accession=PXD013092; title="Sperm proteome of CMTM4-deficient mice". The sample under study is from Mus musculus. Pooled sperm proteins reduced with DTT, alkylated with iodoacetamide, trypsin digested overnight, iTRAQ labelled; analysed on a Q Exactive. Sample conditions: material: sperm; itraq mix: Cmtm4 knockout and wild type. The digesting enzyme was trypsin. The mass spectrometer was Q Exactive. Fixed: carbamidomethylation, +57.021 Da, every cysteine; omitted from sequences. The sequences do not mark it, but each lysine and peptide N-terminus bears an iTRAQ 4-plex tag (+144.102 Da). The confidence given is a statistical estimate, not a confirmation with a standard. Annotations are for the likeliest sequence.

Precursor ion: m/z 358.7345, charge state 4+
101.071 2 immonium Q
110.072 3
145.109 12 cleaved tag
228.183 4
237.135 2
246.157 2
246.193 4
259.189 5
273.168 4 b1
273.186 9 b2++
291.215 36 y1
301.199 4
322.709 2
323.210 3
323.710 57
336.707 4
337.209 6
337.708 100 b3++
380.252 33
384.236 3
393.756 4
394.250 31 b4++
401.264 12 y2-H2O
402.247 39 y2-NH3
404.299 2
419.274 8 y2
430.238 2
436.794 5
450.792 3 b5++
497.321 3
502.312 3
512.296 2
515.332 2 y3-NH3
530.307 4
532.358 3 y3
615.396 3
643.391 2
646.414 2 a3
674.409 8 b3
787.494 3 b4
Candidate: QKELLLQK (probable, 90%)
Modified residues: only the fixed ones
Elemental formula: C57[13C]9H118N15[15N]3O16
Neutral mass: 1430.909 Da